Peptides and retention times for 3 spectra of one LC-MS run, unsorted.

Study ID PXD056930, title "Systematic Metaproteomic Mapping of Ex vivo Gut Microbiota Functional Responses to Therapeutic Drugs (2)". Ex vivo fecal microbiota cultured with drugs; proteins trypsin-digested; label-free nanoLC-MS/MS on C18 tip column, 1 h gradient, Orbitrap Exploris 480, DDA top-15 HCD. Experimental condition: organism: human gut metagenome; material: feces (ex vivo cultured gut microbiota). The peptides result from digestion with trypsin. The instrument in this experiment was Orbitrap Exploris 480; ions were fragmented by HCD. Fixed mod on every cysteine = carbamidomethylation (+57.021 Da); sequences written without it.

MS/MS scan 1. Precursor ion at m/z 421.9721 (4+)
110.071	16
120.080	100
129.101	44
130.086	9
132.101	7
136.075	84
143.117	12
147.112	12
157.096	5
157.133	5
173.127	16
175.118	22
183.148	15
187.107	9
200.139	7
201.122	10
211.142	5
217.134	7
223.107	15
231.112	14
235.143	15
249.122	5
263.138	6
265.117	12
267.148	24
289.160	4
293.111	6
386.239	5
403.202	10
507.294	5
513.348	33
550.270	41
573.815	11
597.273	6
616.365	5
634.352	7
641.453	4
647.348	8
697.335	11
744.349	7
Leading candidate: VYEFDENFKPLKR
Conf.: 99%
What each peak is:
120.080  immonium F
136.075  immonium Y
175.118  y1
183.148  PL-CO internal
200.139  y3-NH3²⁺
211.142  PL internal
235.143  a2
263.138  b2
265.117  YE-CO internal
293.111  YE internal
507.294  y8-H2O²⁺
513.348  y4
573.815  y9²⁺
647.348  y10²⁺
tR = 32.1 min

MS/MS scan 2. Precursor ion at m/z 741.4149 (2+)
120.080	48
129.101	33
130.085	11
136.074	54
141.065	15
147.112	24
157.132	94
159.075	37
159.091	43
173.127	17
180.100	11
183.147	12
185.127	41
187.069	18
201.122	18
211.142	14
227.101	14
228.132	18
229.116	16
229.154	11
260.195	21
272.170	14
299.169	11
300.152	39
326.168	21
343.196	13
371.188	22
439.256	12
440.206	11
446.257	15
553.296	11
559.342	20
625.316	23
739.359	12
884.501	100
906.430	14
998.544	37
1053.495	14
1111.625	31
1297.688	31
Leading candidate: ALN(deam)ALNPEVLADLK
Conf.: 99%
What each peak is:
129.101  y1-H2O
130.085  y1-NH3
147.112  y1
157.132  a2
159.075  N(deam)A-CO internal
185.127  b2
187.069  N(deam)A internal
201.122  LN(deam)-CO internal
227.101  PE internal
228.132  LN internal
229.116  LN(deam) internal
260.195  y2
299.169  ALN internal
300.152  b3
326.168  PEV internal
343.196  a4
371.188  b4
446.257  y4
559.342  y5
625.316  PEVLAD internal
884.501  y8
998.544  y9
1111.625  y10
1297.688  y12
tR = 48.4 min

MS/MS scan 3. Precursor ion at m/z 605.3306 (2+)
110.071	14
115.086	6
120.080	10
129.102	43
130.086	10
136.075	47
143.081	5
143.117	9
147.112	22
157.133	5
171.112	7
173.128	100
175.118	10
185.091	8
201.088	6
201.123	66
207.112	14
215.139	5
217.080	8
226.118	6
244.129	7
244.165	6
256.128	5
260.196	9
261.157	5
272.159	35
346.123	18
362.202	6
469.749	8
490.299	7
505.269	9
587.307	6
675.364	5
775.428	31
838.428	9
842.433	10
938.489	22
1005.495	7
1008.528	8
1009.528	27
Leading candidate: SLAYGLDKTNK
Conf.: 99%
What each peak is:
129.102  y1-H2O
130.086  y1-NH3
136.075  immonium Y
143.117  GL-CO internal
147.112  y1
171.112  GL internal
173.128  a2
201.123  b2
244.129  y2-NH3
244.165  a3
261.157  y2
272.159  b3
362.202  y3
469.749  y8²⁺
490.299  y4
505.269  y9²⁺
775.428  y7
938.489  y8
1009.528  y9
tR = 19.1 min